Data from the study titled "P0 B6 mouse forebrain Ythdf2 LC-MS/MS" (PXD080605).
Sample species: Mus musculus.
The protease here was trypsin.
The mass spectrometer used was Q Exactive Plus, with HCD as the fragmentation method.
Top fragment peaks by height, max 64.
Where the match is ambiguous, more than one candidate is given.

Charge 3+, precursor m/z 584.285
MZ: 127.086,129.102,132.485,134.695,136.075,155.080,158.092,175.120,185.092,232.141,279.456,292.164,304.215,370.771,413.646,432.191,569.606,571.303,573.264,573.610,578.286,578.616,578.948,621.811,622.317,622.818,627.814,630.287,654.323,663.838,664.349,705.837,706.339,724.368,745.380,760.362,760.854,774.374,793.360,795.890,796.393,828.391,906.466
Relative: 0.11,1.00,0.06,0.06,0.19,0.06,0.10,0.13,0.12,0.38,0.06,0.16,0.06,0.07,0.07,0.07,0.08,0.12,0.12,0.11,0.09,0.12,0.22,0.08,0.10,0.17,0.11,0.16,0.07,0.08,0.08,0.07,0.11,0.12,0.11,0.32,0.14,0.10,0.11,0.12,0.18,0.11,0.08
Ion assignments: 175.120 y(1) | 232.141 y(2) | 654.323 y(12)^2+ | 158.092 b(2)^2+ | 573.264 b(4) | 630.287 b(5) | 828.391 b(7) | 760.362 b(13)^2+ | 793.360 y(7)-NH3 | 760.854 y(14)-NH3^2+ | 578.286 prec-H2O^3+ | 578.616 prec-NH3^3+ | 136.075 immonium Y | 578.948 prec-NH3^3+ isotope
Best hit: (cam)-RTEEGPTLSYGRDGR
Probability: 45%
Runners-up: RTE(cam)EGPTLSYGRDGR, 20%
The peaks do not settle the modification site.